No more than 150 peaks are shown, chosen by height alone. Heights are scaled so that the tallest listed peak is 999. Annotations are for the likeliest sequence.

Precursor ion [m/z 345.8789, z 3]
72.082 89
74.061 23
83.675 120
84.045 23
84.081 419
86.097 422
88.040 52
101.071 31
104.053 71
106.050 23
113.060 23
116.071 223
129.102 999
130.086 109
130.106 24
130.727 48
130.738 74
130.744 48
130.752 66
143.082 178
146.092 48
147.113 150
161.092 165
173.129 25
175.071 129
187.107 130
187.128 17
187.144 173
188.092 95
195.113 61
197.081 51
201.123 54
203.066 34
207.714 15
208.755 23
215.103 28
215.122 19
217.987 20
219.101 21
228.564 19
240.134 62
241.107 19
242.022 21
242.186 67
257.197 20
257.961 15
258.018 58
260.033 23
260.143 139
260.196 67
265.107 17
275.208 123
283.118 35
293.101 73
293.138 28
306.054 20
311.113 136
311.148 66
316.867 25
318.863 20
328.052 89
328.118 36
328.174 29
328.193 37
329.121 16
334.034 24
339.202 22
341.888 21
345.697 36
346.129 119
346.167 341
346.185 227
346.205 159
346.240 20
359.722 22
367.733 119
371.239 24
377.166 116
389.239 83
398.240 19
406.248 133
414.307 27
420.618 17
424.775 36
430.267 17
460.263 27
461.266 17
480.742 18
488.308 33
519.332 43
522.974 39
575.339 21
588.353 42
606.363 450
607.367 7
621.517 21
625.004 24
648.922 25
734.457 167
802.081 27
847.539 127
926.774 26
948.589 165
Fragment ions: y1(2+) 74.061, Imm-K-NH3 84.081, Imm-L/I 86.097, Imm-M 104.053, y1-H2O 129.102, y1-NH3 130.086, y1-H2O iso1 130.106, y1 147.113, a2 161.092, y3-NH3(2+) 195.113, y2-H2O 257.197, y2 275.208, y8(3+) 316.867, y6(2+) 367.733, y3 406.248, b4 430.267, y4 519.332, y5-H2O 588.353, y5 606.363, y5 iso1 607.367, y6 734.457, y7 847.539, y8 948.589
Proposed sequence: STLKSIMKK (confidence 85%) / TSLKSIMKK (confidence 10%)
Different peptides fit this precursor.
Molecular formula: C45H86N12O13S
Monoisotopic mass: 1034.6158 Da
Error: -0.9 ppm
Backbone bonds with an ion: 8 of 8
Species: Homo sapiens
Observed mass: 1034.615 Da
Order not shown by the fragments: none

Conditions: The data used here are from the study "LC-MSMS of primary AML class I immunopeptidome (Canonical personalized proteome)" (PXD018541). Species: Homo sapiens. Sample conditions: material: leukemic blasts; clinical group: acute myeloid leukemia; extract: MHC class I peptides. No digest: the peptides were measured without adding a protease. The data come from Q Exactive HF.